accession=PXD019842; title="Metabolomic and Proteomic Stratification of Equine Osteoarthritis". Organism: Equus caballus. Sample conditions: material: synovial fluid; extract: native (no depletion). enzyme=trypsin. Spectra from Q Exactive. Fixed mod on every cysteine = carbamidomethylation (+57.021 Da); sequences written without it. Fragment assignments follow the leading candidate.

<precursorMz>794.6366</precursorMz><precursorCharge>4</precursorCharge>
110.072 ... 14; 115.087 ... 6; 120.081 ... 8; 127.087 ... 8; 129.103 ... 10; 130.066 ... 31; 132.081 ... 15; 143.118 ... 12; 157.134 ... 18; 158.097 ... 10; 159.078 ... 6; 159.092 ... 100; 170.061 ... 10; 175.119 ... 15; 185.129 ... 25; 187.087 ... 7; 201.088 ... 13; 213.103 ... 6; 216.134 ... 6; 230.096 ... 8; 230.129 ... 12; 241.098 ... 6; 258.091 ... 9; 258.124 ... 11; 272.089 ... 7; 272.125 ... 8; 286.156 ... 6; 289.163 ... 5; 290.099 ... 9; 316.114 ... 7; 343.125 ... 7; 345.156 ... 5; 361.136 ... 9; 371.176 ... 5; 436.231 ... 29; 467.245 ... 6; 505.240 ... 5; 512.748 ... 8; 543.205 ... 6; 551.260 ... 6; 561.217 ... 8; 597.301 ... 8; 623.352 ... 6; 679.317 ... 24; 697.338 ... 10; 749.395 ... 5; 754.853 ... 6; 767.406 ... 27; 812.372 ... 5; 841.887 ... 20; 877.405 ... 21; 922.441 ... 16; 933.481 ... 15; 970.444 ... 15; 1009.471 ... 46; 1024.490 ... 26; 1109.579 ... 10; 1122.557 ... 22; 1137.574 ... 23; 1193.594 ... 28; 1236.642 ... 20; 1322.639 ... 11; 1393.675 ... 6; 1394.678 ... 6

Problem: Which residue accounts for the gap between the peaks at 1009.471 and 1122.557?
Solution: Taking the difference yields 113.086, in agreement with leucine or isoleucine (L/I), residue mass 113.084.

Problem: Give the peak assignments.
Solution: 175.119 [y1] | 289.163 [y2] | 436.231 [y3] | 551.260 [y4] | 679.317 [y5] | 922.441 [y7] | 1009.471 [y8] | 505.240 [y8(2+)] | 1122.557 [y9] | 1193.594 [y10] | 597.301 [y10(2+)] | 1322.639 [y11] | 1393.675 [y12] | 697.338 [y12(2+)] | 754.853 [y13(2+)] | 841.887 [y15(2+)] | 877.405 [y16(2+)] | 970.444 [y17(2+)] | 185.129 [b2] | 623.352 [b6] | 767.406 [b8] | 1024.490 [b10] | 512.748 [b10(2+)] | 1137.574 [b11] | 1236.642 [b12] | 749.395 [b8-H2O] | 157.134 [a2] | 1109.579 [a11] | 159.078 [internal-AS] | 201.088 [internal-AE] | 216.134 [internal-SK] | 230.096 [internal-PC-CO] | 230.129 [internal-WA-CO] | 258.091 [internal-PC] | 258.124 [internal-WA] | 272.089 [internal-SSD-H2O] | 272.125 [internal-AEA] | 286.156 [internal-VW] | 290.099 [internal-SSD] | 316.114 [internal-DAE] | 345.156 [internal-WAS] | 361.136 [internal-ASSD] | 371.176 [internal-PCL] | 110.072 [immonium H] | 120.081 [immonium F] | 159.092 [immonium W] | 1394.678 [y12 iso1]

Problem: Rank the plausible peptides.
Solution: LAVTTHGSPCLVWASSDAEALSKDQDFNR (high)